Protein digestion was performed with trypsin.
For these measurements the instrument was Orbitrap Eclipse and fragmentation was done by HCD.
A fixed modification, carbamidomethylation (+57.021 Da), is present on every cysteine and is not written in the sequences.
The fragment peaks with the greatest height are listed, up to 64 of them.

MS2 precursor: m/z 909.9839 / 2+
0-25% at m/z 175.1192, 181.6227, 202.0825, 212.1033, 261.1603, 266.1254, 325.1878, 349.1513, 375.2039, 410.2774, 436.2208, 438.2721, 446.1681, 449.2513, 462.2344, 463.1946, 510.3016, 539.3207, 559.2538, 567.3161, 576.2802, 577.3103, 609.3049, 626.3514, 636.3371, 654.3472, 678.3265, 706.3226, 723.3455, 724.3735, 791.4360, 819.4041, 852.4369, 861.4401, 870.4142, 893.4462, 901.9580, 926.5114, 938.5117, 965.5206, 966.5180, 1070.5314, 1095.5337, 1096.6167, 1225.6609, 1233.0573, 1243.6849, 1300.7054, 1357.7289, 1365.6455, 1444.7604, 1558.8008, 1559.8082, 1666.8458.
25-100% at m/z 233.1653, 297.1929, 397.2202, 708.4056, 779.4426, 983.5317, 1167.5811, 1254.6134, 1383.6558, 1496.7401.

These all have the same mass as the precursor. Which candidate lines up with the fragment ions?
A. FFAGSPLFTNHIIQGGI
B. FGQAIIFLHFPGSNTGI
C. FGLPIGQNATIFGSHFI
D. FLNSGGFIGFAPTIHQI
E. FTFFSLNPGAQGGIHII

Best fit: D

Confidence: very strong, 99%
Matched peaks:
m/z 397.2202: y3
m/z 510.3016: y4
m/z 708.4056: y6
m/z 779.4426: y7
m/z 926.5114: y8
m/z 983.5317: y9
m/z 1096.6167: y10
m/z 1243.6849: y11
m/z 1300.7054: y12
m/z 1357.7289: y13
m/z 1444.7604: y14
m/z 1558.8008: y15
m/z 261.1603: b2
m/z 375.2039: b3
m/z 462.2344: b4
m/z 576.2802: b6
m/z 723.3455: b7
m/z 893.4462: b9
m/z 1559.8082: b15
m/z 965.5206: y9-H2O
m/z 559.2538: b6-NH3
m/z 706.3226: b7-NH3
m/z 819.4041: b8-NH3
m/z 233.1653: a2
m/z 202.0825: internal NS
m/z 266.1254: internal HQ
m/z 349.1513: internal SGGF
m/z 449.2513: internal PTIH
m/z 577.3103: internal PTIHQ
m/z 966.5180: y9-H2O isotope